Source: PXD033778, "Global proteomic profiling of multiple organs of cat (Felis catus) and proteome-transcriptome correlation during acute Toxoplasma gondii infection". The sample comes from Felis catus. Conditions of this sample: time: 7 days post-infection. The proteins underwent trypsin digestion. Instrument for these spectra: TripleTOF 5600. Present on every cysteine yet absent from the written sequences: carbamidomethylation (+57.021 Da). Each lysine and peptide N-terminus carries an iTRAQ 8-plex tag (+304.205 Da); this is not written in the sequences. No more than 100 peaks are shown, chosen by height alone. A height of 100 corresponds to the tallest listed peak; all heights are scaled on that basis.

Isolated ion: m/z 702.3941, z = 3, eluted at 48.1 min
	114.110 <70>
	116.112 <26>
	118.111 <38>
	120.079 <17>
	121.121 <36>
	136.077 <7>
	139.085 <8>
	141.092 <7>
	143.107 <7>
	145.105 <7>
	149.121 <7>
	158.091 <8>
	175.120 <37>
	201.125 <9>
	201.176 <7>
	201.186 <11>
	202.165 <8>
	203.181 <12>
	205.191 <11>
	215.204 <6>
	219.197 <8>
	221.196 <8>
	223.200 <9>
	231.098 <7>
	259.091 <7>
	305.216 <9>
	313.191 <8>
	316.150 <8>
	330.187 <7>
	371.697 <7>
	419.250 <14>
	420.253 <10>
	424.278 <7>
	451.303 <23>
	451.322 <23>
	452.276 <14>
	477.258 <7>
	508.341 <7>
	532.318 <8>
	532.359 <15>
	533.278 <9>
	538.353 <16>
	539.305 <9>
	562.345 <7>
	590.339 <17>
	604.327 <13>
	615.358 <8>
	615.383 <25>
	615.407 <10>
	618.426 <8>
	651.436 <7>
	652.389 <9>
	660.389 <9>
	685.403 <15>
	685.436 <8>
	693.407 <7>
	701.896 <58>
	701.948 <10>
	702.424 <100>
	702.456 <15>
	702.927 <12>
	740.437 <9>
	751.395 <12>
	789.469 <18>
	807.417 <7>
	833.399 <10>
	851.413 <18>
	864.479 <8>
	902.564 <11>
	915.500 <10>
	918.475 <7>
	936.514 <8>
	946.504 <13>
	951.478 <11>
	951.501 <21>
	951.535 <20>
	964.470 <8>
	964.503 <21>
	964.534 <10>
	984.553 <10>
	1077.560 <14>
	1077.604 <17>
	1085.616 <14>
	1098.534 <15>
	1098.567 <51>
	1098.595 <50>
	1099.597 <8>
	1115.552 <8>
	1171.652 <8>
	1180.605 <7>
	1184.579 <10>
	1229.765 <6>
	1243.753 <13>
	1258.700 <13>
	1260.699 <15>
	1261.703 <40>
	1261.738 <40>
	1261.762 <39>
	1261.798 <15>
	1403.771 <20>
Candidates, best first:
- DGICTLLITEFSK, probable, 90%
Mods: only the fixed ones; Chemical formula: C80[13C]14H157N21[15N]2O28S; Precursor mass error: -4.5 ppm; Bond coverage: 8 of 12; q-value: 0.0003; Species: Felis catus
Identified fragments: 114.110 tag reporter, 116.112 tag reporter, 118.111 tag reporter, 121.121 tag reporter, 451.322 y1, 477.258 b2, 538.353 y2, 562.345 a3, 590.339 b3, 833.399 b5-H2O, 851.413 b5, 915.500 y5, 936.514 a6, 946.504 b6-H2O, 964.503 b6, 1077.604 b7